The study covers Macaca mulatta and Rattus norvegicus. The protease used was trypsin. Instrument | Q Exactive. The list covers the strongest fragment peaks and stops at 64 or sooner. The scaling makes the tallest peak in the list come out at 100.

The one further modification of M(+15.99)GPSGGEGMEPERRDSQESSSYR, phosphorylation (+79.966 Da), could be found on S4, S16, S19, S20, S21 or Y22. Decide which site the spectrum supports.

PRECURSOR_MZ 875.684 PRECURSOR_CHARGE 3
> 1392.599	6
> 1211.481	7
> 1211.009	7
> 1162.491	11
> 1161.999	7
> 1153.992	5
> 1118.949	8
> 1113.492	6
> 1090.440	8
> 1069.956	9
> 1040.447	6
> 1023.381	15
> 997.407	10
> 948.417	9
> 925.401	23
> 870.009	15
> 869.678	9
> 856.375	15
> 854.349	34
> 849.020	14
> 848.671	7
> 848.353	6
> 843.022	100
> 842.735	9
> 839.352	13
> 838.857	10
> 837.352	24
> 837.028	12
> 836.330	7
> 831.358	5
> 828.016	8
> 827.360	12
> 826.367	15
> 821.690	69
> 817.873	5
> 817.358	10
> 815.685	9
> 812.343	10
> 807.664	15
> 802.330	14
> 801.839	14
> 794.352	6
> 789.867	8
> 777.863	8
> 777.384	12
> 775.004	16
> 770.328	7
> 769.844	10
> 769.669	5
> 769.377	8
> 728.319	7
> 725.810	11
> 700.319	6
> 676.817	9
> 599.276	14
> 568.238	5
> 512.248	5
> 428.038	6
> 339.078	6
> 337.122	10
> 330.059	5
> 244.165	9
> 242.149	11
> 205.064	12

Modified at S16: M(+15.99)GPSGGEGMEPERRDS(+79.97)QESSSYR. The site that agrees with y5 at 599.276, y6 at 728.319 and y7 at 856.375 is S16 and not S19. Fits S16, not S20: y5 at 599.276, y6 at 728.319 and y7 at 856.375. Take y5 at 599.276, y6 at 728.319 and y7 at 856.375: this evidence fits S16 and not S21.

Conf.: near certain, 99%
Matched peaks: b2 at 205.06, y4 at 512.25, b7-CH4SO at 568.24, y5 at 599.28, y11-H3PO4(2+) at 676.82, y11(2+) at 725.81, y6 at 728.32, y13-H3PO4(2+) at 789.87, b15(2+) at 801.84, y21(3+) at 807.66, y13(2+) at 838.86, y7-NH3 at 839.35, p-H3PO4(3+) at 843.02, p-CH4SO(3+) at 854.35, y7 at 856.38, p-H2O(3+) at 869.68, p-NH3(3+) at 870.01, y8-H3PO4 at 925.40, y16-H3PO4(2+) at 948.42, y16(2+) at 997.41, y8 at 1023.38, y9-H3PO4 at 1040.45, y19-H3PO4(2+) at 1069.96, y18(2+) at 1090.44, y20-H3PO4(2+) at 1113.49, y19(2+) at 1118.95, y21-H3PO4(2+) at 1162.00, y21-H3PO4(2+) M+1 at 1162.49, y21(2+) at 1211.01